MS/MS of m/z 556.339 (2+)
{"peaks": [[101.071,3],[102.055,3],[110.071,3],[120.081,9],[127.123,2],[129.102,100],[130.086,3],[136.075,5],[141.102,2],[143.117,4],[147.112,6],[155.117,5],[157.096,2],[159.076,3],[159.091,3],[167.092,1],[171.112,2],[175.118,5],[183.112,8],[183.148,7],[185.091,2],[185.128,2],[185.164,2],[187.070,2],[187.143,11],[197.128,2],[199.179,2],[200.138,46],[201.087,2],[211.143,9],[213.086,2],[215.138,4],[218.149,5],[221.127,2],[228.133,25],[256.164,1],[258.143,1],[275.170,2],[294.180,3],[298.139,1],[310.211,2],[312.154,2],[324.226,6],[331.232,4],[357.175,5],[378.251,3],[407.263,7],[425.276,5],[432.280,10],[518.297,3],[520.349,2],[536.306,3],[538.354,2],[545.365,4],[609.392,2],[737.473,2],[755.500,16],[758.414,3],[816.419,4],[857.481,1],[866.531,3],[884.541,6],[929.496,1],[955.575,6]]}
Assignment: [Carbamidomethyl]-VAEPLITLAK
Chance of being right: 0.90
Chemical formula: C51H90N12O15
Explained intensity: 74%
Bond coverage: 8 of 9
Neutral mass: 1110.663 Da
Matched peaks: a1 = 129.102; a2 = 200.138; b2 = 228.133; y7 = 755.500; IT-CO internal = 187.143; y4 = 432.280; PL internal = 211.143; PL-CO internal = 183.148; y8 = 884.541; PLI internal = 324.226; y9 = 955.575; y1 = 147.112; y2 = 218.149; PLIT internal = 425.276; b3 = 357.175; IT internal = 215.138; y5 = 545.365; y3 = 331.232; y1-NH3 = 130.086; y8-H2O = 866.531; y7++ = 378.251; E immonium = 102.055; PLITL internal = 538.354; IT-H2O internal = 197.128; AE internal = 201.087; b1 = 157.096; LA internal = 185.128; PLITLA internal = 609.392; AEP internal = 298.139

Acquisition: The digestion used trypsin. Acquired on Q Exactive HF with HCD.